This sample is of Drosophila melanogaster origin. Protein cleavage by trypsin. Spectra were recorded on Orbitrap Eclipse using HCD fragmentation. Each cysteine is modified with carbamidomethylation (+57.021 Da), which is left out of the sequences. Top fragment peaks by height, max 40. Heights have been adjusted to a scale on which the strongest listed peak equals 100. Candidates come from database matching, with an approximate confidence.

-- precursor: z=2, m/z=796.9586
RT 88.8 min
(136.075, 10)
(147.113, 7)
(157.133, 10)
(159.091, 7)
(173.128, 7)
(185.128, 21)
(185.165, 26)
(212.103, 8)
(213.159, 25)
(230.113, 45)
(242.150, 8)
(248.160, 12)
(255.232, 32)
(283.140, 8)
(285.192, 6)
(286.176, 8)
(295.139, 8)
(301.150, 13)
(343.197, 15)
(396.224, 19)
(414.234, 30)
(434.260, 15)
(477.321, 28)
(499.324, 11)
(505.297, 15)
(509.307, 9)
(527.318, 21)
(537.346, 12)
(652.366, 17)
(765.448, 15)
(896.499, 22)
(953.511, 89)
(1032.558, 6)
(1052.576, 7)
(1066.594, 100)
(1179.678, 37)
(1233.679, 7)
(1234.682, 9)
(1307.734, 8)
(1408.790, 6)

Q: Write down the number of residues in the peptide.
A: 15 residues long.

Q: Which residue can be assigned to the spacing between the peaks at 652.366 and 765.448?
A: The step is 113.082; leucine or isoleucine (L/I) has residue mass 113.084 and matches it.

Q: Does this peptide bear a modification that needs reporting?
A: Nope.

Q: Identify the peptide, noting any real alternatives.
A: LATQIIGMLFASVTK, probability 0.99

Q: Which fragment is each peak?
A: {"147.113": "y1", "157.133": "a2", "185.128": "b2", "212.103": "internal-TQ-H2O", "230.113": "internal-TQ", "242.150": "internal-QI", "248.160": "y2", "283.140": "internal-ATQ-H2O", "286.176": "b3", "301.150": "internal-ATQ", "343.197": "internal-TQI", "396.224": "b4-H2O", "414.234": "b4", "434.260": "y4", "499.324": "a5", "505.297": "y5", "509.307": "b5-H2O", "527.318": "b5", "652.366": "y6", "765.448": "y7", "953.511": "y9", "1066.594": "y10", "1179.678": "y11", "1307.734": "y12", "1408.790": "y13"}